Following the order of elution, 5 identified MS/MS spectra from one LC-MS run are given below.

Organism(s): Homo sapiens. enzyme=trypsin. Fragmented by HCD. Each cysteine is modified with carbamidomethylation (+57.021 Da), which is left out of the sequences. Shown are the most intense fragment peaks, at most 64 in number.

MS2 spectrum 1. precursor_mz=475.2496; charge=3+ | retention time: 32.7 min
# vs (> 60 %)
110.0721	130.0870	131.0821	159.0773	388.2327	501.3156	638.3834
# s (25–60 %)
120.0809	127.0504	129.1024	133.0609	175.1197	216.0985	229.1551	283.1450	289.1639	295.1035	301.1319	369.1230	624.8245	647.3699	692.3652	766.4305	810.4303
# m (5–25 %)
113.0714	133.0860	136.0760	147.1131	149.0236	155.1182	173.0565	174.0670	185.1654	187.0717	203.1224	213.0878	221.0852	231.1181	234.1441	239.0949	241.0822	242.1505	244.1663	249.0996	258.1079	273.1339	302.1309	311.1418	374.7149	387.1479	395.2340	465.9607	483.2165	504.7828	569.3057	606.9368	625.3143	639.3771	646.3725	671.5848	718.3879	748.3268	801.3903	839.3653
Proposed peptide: ASQQ[Deamidated]EIQHIVNR
Conf.: 90%
Alternatives: ASQ[Deamidated]QEIQHIVNR 5%
Calculated monoisotopic mass: 1422.7215 Da; Backbone bonds with an ion: 9 of 11; Organism: Homo sapiens
Assigned peaks (first sequence): 388.2327 y3, 638.3834 y5, 110.0721 imm(H), 501.3156 y4, 159.0773 b2, 131.0821 a2, 624.8245 y10-NH3^2, 766.4305 y6, 175.1197 y1, 289.1639 y2, 625.3143 b11^2, 569.3057 y9^2, 504.7828 y8^2

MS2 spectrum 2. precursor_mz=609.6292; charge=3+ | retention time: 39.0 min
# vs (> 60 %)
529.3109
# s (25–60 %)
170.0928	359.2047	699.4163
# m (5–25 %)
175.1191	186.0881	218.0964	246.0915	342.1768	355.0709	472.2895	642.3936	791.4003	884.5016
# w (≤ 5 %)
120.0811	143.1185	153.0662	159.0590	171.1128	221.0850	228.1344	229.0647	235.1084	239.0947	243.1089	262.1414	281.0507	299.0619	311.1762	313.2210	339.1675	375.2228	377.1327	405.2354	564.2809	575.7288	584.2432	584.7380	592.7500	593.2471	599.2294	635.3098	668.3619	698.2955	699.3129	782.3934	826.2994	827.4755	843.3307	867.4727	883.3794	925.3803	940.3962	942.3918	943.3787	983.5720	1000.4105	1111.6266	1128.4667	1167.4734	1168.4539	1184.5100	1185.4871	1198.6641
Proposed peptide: NMMN[Deamidated]HSQVGQGIGIPSR
Conf.: 99%
Calculated monoisotopic mass: 1825.8563 Da; Backbone bonds with an ion: 14 of 16; Organism: Homo sapiens
Assigned peaks: 529.3109 y5, 359.2047 y3, 699.4163 y7, 218.0964 a2, 642.3936 y6, 884.5016 y9, 246.0915 b2, 472.2895 y4, 791.4003 y15^2, 342.1768 y3-NH3, 175.1191 y1, 186.0881 internal GQ, 377.1327 b3, 943.3787 b8, 143.1185 internal GI-CO, 827.4755 y8, 1185.4871 b11, 593.2471 b11^2, 1000.4105 b9, 983.5720 y10, 867.4727 y9-NH3, 782.3934 y15-H2O^2, 584.7380 b11-NH3^2, 1198.6641 y12, 1128.4667 b10, 668.3619 y13^2, 243.1089 internal GQG, 1168.4539 b11-NH3, 584.2432 b11-H2O^2, 229.0647 b2-NH3, 405.2354 y8-H2O^2, 925.3803 b8-H2O, 171.1128 internal GI, 826.2994 b7-H2O, 1111.6266 y11, 228.1344 y4-NH3^2, 1167.4734 b11-H2O

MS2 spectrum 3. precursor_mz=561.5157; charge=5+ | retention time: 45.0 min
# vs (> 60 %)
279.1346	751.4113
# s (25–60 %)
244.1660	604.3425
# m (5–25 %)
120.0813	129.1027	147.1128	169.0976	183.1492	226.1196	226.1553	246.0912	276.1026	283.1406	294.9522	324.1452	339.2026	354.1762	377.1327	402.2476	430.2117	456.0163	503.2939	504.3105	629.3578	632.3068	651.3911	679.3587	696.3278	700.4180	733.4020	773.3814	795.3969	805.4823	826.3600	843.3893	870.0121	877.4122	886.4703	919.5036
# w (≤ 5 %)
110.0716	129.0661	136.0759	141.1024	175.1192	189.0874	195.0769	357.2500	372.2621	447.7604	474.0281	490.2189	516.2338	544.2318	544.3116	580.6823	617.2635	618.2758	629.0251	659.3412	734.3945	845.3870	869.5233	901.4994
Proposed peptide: KKPVFQPVHPIQPIQM[Oxidation]PAFTTVQR
Conf.: 90%
Calculated monoisotopic mass: 2802.5367 Da; Backbone bonds with an ion: 10 of 23; Organism: Homo sapiens
Assigned peaks: 751.4113 y6, 604.3425 y5, 120.0813 imm(F), 129.1027 b2^2, 503.2939 y4, 919.5036 y8, 700.4180 b12^2, 339.2026 internal PIQ, 805.4823 b14^2, 629.3578 b16^3 iso1, 402.2476 y3, 733.4020 y6-H2O, 110.0716 imm(H), 901.4994 y8-H2O, 175.1192 y1, 629.0251 b16^3, 869.5233 b15^2

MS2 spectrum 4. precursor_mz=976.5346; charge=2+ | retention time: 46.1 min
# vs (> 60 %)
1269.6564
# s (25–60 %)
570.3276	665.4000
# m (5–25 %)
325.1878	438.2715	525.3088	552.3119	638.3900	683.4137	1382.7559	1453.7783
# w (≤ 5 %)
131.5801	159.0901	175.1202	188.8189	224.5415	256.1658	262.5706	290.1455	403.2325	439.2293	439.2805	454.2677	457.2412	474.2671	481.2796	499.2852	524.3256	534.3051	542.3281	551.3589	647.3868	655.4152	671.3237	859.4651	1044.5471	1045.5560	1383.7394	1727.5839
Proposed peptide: LGGSLAALPQGQGSQLALDR
Conf.: 90%
Calculated monoisotopic mass: 1951.0487 Da; Backbone bonds with an ion: 9 of 19; Organism: Homo sapiens
Assigned peaks: 1269.6564 y12, 665.4000 b8-H2O, 570.3276 b7, 683.4137 b8, 1382.7559 y13, 552.3119 b7-H2O, 1453.7783 y14, 859.4651 y8, 655.4152 a8, 457.2412 y4-NH3, 481.2796 b6-H2O, 1045.5560 y10 iso1, 542.3281 a7, 1044.5471 y10, 175.1202 y1, 290.1455 y2, 403.2325 y3, 499.2852 b6, 474.2671 y4, 256.1658 internal LAA

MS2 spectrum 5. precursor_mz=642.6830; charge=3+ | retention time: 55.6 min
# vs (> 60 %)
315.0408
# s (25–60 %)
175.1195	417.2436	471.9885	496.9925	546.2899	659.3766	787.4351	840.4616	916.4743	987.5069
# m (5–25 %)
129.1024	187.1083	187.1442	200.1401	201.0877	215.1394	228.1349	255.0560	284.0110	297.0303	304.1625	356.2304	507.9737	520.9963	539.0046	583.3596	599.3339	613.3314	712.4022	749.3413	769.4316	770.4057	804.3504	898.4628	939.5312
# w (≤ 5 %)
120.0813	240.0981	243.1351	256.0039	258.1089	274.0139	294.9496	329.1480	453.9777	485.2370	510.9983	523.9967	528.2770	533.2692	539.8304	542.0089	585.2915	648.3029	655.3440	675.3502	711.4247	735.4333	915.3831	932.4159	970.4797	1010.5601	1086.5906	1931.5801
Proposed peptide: NLKGGLQEVAEQLELER
Conf.: 99%
Calculated monoisotopic mass: 1925.0218 Da; Backbone bonds with an ion: 13 of 16; Organism: Homo sapiens
Assigned peaks: 546.2899 y4, 840.4616 b8, 987.5069 y8, 659.3766 y5, 916.4743 y7, 787.4351 y6, 175.1195 y1, 417.2436 y3, 304.1625 y2, 200.1401 a2, 939.5312 b9, 228.1349 b2, 769.4316 y6-H2O, 215.1394 internal LE-CO, 201.0877 internal AE, 898.4628 y7-H2O, 770.4057 y6-NH3, 356.2304 b3, 583.3596 b6, 711.4247 b7, 1010.5601 b10, 528.2770 y4-H2O, 329.1480 internal AEQ, 243.1351 internal LE, 1086.5906 y9, 258.1089 internal QE, 970.4797 y8-NH3, 240.0981 internal QE-H2O